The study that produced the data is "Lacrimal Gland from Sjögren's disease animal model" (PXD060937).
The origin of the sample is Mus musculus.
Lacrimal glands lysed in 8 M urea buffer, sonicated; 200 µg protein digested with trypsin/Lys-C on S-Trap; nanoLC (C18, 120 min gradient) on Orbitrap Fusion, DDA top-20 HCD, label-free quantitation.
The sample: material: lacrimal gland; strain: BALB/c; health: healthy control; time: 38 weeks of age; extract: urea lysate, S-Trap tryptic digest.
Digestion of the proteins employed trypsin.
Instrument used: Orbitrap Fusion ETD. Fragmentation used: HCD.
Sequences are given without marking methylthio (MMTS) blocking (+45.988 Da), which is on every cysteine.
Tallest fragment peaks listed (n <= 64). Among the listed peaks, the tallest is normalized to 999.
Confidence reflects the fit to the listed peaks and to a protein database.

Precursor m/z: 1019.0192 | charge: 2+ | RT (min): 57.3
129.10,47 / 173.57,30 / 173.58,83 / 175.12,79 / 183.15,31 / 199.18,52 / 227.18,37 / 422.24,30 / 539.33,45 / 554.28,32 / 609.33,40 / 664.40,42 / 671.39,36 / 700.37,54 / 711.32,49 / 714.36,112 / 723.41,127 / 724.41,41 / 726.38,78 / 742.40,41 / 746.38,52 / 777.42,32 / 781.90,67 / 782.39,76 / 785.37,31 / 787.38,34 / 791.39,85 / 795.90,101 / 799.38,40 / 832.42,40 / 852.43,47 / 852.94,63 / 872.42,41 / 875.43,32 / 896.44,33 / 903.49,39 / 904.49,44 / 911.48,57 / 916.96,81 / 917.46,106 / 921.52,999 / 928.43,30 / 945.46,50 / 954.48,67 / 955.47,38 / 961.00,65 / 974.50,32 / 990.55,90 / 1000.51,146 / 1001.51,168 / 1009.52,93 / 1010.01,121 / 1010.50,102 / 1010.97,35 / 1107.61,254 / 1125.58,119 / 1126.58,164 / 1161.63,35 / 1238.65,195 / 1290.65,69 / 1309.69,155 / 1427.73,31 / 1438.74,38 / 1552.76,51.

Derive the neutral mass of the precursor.
Result 2036.024 Da; calc: (m/z − 1.00728) × 2.

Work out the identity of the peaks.
mz,ion
175.12,y1
539.33,y5
723.41,y7
921.52,y9
1107.61,y11
1238.65,y12
1309.69,y13
1438.74,y14
227.18,b2
799.38,b7
904.49,y9-NH3
711.32,b6-NH3
199.18,a2
1010.01,precursor-H2O++
1010.50,precursor-NH3++

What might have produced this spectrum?
LLEENEAMSVPTPSPAPVR
ID confidence: very high, 99%
Alternative assignments: none

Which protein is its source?
BAR/IMD domain-containing adapter protein 2-like 1 (Baiap2l1, Q9DBJ3), residues 400 to 418.

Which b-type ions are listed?
b2 and b7.

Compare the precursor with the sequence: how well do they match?
Calc. m/z 1019.0197, error -0.5 ppm.

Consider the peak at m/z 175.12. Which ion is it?
At m/z 175.12: y1, corresponding to the last residue (R), charge 1+.